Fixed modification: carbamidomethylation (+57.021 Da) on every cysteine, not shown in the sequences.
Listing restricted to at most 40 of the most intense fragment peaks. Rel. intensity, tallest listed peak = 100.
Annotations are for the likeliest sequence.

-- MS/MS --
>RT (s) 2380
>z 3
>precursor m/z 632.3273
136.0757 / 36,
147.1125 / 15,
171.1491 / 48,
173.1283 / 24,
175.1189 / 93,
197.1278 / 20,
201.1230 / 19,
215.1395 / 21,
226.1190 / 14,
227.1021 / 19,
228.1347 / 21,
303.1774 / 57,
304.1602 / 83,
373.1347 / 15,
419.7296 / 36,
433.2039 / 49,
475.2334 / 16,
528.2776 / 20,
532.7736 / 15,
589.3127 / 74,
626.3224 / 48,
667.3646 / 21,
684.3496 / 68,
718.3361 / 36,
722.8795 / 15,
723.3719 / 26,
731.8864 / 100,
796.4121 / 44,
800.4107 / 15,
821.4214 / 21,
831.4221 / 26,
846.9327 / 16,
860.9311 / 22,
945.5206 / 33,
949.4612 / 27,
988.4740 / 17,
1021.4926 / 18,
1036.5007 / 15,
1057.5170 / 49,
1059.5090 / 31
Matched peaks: y1 (175.1189) | a2 (215.1395) | internal EP (227.1021) | y2 (304.1602) | b7++ (419.7296) | y3 (433.2039) | b4 (528.2776) | b9++ (532.7736) | y15+++ (589.3127) | precursor-H2O+++ (626.3224) | y12++ (684.3496) | y6 (718.3361) | b13-H2O++ (722.8795) | b13-NH3++ (723.3719) | b13++ (731.8864) | b14++ (796.4121) | b7-NH3 (821.4214) | y7 (831.4221) | b15++ (860.9311) | y9 (1057.5170)
First choice: ELREPGRPELGLDEER (90%)
Mods: none; Monoisotopic mass: 1893.9545 Da; Share of listed intensity explained: 64%; Bonds covered: 8 of 15; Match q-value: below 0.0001; Protein's organism: Dreissena polymorpha; Observed mass: 1893.960 Da; Residues whose order the peaks leave open: L2-E4, P5-R7, P8-E9, G11-D13

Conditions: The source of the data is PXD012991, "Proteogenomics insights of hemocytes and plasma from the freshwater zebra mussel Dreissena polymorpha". Origin (species): Dreissena polymorpha. The digesting enzyme was trypsin. Spectra were acquired on Q Exactive.